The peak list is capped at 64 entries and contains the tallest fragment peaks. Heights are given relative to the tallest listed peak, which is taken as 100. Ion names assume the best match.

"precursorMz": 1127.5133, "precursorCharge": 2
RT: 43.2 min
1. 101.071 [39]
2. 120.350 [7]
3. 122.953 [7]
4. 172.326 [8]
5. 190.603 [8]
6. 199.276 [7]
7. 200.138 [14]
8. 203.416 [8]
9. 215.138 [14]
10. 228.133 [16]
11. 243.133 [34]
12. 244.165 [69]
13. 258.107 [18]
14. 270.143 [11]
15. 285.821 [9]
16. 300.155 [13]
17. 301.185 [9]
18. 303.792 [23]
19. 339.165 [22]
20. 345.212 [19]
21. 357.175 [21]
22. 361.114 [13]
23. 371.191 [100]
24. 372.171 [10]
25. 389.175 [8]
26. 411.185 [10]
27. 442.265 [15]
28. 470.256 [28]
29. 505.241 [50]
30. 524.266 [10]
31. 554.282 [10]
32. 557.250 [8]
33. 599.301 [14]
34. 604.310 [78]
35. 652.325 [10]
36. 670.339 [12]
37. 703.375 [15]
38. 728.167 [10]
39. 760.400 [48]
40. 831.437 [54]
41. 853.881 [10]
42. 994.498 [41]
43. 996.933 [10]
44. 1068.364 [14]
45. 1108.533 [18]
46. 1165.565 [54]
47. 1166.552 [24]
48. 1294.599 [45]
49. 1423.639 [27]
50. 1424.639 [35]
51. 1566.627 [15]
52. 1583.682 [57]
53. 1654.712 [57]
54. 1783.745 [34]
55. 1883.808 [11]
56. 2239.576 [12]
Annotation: Imm-Q at 101.071, internal-QV-CO at 200.138, a2 at 215.138, internal-QV at 228.133, b2 at 243.133, y2 at 244.165, internal-EQ at 258.107, internal-EQV-H2O at 339.165, y3 at 345.212, internal-EQV at 357.175, b3 at 371.191, a4 at 442.265, b4 at 470.256, y4 at 505.241, y5 at 604.310, y6 at 703.375, y7 at 760.400, y8 at 831.437, y9 at 994.498, y10 at 1108.533, y17 at 1883.808
Rank 1: LEQVNTC[+57.0215]EGDNYAGVVC[+57.0215]TPK (very likely, 90%)
PTMs: carbamidomethylation on C7 and carbamidomethylation on C17
Calculated mass: 2253.0042 Da
Precursor error: +3.5 ppm
Share of listed intensity explained: 54%
Bonds covered: 12 of 19
Source protein: Scavenger receptor cysteine-rich type 1 protein M130-like (LOC116298748, A0A6P8ID18)
Measured neutral mass: 2253.012 Da

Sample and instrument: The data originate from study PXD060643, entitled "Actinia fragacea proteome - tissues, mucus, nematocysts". Origin (species): Actinia fragacea. Recorded for this sample: extract: SDT buffer protein extract, trypsin digest. Protease for the digest: trypsin. Run on Q Exactive HF, fragmented with HCD.